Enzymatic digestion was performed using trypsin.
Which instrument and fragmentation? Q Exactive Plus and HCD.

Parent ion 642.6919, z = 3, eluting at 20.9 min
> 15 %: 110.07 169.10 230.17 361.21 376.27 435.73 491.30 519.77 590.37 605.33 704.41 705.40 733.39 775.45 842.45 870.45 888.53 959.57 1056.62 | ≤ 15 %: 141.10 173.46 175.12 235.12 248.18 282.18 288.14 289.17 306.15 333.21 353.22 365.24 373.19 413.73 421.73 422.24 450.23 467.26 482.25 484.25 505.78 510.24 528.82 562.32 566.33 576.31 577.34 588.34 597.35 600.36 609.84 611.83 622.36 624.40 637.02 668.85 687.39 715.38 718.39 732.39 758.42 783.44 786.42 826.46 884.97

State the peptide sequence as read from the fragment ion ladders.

Precursor m/z = 642.6919, charge = 3+, neutral mass = 1925.054 Da.

Take water plus a proton (19.018) as the start and read the y series from the C-terminus:
y1 376.27: +357.25 = K(+229.16)
y2 491.30: +115.03 = D
y3 590.37: +99.07 = V
y4 704.41: +114.04 = N
y5 775.45: +71.04 = A
y6 888.53: +113.08 = L/I
y7 959.57: +71.04 = A
y8 1056.62: +97.05 = P
Whole peptide (MH+) minus the last y ion: 869.44 = an open gap

b series from the N-terminal end, starting value H+ (1.007):
b1 361.21: +360.20 = M with the terminal +229.16
b3 605.33: +244.12 = perhaps F + P, or L/I + M (order unknown)
b4 733.39: +128.06 = Q
b5 870.45: +137.06 = H

That gives [TMT6plex]-M<gap 244.12>QHPALANVDK[TMT6plex]; these steps do not settle the rest. Mass does not tell L from I, so L stands for either.

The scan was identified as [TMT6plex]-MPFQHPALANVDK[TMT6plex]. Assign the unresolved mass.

244.12: PF, 244.121 by calculation
Total: 1925.060 Da calculated, 1925.054 Da from the precursor.

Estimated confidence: 99%
Explained peaks: immonium H at 110.07, internal PA-CO at 141.10, internal PA at 169.10, tag ion at 230.17, internal HP at 235.12, internal PAL at 282.18, internal HPA at 306.15, a1 at 333.21, internal PALA at 353.22, b1 at 361.21, internal PFQ at 373.19, y1 at 376.27, b5^2 at 435.73, internal PALAN at 467.26, b6^2 at 484.25, y2 at 491.30, internal PFQH at 510.24, b7^2 at 519.77, y8^2 at 528.82, internal PALANV at 566.33, b8^2 at 576.31, a3 at 577.34, y9-H2O^2 at 588.34, y3 at 590.37, y9^2 at 597.35, b3 at 605.33, b9^2 at 611.83, precursor-NH3^3 at 637.02, b10^2 at 668.85, y4-NH3 at 687.39, y4 at 704.41, a4 at 705.40, b4-H2O at 715.38, b11^2 at 718.39, b4 at 733.39, y5-NH3 at 758.42, y5 at 775.45, y12^2 at 783.44, a5 at 842.45, b5 at 870.45, y6 at 888.53, y7 at 959.57, y8 at 1056.62